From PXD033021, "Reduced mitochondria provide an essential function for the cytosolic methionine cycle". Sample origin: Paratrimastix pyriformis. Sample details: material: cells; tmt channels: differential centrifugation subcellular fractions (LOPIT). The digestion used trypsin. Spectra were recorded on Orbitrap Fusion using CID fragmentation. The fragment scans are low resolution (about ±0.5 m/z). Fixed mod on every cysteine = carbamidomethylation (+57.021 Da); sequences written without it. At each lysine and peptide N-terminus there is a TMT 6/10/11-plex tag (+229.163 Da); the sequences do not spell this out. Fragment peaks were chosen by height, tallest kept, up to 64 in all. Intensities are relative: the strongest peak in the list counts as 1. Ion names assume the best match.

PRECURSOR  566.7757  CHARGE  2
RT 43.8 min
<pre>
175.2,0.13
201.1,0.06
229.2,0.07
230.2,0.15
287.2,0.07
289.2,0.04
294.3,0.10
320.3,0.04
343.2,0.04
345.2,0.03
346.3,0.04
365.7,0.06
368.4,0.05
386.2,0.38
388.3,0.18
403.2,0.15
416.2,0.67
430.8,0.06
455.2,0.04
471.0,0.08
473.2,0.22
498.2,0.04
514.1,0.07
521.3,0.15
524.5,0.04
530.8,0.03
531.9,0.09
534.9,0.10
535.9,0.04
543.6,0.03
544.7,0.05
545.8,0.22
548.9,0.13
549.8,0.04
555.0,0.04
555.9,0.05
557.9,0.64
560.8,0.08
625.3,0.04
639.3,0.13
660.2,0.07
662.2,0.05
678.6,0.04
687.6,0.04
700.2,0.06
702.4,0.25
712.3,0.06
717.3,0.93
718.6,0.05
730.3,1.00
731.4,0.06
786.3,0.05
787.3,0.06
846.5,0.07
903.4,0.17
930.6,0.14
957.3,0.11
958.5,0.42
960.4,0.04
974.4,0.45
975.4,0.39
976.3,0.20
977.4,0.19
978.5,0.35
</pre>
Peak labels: {"y1 +R": 175.2, "y3 +PM": 403.2, "y6 +GPC": 717.3, "y7 +E": 846.5, "b1 +G": 287.2, "b2 +E": 416.2, "b3 +G": 473.2, "b5 +PC": 730.3, "b7 +PM": 958.5, "y2-NH3": 289.2, "y3-NH3": 386.2, "b3-H2O": 455.2, "b5-H2O": 712.3, "a2": 388.3, "a5": 702.4, "precursor-H2O++": 557.9, "b5 isotope": 731.4}
Putative peptide: GEGPCPMR
Match probability: 98%
Modifications: only the fixed ones | Bonds covered: 5 of 7 | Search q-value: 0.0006